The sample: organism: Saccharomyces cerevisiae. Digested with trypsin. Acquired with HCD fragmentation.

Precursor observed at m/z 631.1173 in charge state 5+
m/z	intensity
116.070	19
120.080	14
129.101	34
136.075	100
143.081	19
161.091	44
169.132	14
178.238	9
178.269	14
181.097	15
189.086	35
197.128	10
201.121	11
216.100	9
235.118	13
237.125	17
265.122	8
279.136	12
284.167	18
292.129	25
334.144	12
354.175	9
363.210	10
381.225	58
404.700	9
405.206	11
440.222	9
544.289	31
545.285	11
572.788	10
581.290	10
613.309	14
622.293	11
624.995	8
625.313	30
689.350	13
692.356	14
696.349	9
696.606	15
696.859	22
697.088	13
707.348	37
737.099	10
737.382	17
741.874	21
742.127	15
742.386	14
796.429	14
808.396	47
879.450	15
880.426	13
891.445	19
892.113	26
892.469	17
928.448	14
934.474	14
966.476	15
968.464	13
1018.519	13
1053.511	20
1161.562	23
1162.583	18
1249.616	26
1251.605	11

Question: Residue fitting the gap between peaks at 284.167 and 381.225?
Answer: The distance between the peaks is 97.058, which fits the residue mass of proline (P), 97.053.

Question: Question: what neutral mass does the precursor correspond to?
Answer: The value is 3150.550 Da, the product of (m/z − 1.00728) and 5.

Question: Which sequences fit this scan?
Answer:
- STYQESLHGISEDLTLKPVSSATYYPHK	99%

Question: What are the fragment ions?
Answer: 129.101 -> y1-H2O | 136.075 -> imm. Y | 161.091 -> a2 | 169.132 -> internal PV-CO | 189.086 -> b2 | 197.128 -> internal PV | 201.121 -> internal SL | 235.118 -> internal PH | 284.167 -> y2 | 292.129 -> internal YQ | 334.144 -> b3-H2O | 354.175 -> y5++ | 381.225 -> y3 | 404.700 -> y6++ | 440.222 -> y7++ | 544.289 -> y4 | 625.313 -> y11++ | 689.350 -> y12++ | 707.348 -> y5 | 737.382 -> y13-NH3++ | 796.429 -> y14++ | 808.396 -> y6 | 879.450 -> y7 | 891.445 -> y24+++ | 966.476 -> y8 | 1018.519 -> y18++ | 1053.511 -> y9 | 1249.616 -> y11

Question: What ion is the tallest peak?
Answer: Peak m/z 136.075 -> imm. Y: the immonium ion of tyrosine.

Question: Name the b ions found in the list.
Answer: b2.

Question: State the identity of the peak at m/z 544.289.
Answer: Ion: y4. m/z: 544.289. Corresponds to the last 4 residues (YPHK), charge 1+.

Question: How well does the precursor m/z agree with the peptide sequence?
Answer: Expected m/z 631.1175; deviation -0.3 ppm.